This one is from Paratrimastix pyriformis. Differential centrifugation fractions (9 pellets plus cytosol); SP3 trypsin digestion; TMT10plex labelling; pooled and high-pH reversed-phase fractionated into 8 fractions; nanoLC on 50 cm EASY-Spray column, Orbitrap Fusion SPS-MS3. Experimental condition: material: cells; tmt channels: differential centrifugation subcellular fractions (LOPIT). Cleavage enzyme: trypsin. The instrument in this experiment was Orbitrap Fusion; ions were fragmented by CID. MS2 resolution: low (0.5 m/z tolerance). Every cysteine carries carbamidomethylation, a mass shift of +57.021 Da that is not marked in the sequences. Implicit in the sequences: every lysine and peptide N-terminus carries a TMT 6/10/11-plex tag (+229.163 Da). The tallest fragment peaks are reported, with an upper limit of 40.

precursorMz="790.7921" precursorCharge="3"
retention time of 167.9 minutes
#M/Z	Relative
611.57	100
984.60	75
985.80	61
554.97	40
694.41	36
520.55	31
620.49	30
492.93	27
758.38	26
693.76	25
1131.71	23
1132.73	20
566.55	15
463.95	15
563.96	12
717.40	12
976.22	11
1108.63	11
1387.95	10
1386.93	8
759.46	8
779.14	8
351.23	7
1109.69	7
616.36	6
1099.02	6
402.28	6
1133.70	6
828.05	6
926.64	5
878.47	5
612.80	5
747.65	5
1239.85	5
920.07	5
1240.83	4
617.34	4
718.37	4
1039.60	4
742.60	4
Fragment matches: [(611.57, "b(11)-H2O^2"), (984.60, "y(9)"), (554.97, "b(10)-H2O^2"), (520.55, "b(9)^2"), (620.49, "b(11)^2"), (492.93, "y(9)^2"), (758.38, "b(6) or y(14)^2"), (693.76, "b(12)^2"), (1131.71, "y(10)"), (1132.73, "y(10) iso1"), (566.55, "y(10)^2"), (463.95, "b(8)^2"), (563.96, "b(10)^2"), (717.40, "y(6)"), (976.22, "b(18)-H2O^2"), (1108.63, "b(10)-H2O"), (1386.93, "b(12)"), (1109.69, "b(10)-H2O iso1"), (616.36, "y(5)"), (402.28, "y(3)"), (926.64, "b(8)"), (878.47, "b(16)^2"), (1239.85, "b(11)"), (1240.83, "b(11) iso1"), (718.37, "y(6) iso1"), (1039.60, "b(9)"), (742.60, "b(13)^2")]
Best candidate: LTDAGAPALSLFPGLTTLNLR 90%
Theoretical neutral mass: 2369.3521 Da | Mass error: +1.0 ppm | Matched intensity: 76% | Cleavages seen: 9 of 20 | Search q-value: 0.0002 | From protein: Leucine Rich Repeat family protein (PAPYR_1764, A0ABQ8URA6) | Location: 124-144 | Taxon: Paratrimastix pyriformis | Stretches of unproven order: L1-A8, G14-L15, T17-L18, N19-R21